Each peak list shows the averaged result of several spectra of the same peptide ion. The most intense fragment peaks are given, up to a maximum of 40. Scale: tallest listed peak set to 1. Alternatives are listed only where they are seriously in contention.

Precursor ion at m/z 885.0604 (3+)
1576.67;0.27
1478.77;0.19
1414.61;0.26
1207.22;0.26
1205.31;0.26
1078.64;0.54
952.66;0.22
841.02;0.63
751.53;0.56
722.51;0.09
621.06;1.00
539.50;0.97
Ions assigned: 751.53: y6; 539.50: y9 2+ +PND; 621.06: y10 2+ +Y; 1576.67: b13; 1478.77: b13-H3PO4; 1205.31: b21-H3PO4 2+
Best match: KLSNDTDNNS[Phospho]EDYPNDSYILKK, probability 20%; KLS[Phospho]NDTDNNSEDYPNDSYILKK, probability 20%; KLSNDT[Phospho]DNNSEDYPNDSYILKK, probability 15%

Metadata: Material from Plasmodium falciparum was analysed. Dissociation method: CID. Fragments were measured at unit resolution, so match them within 0.5 m/z.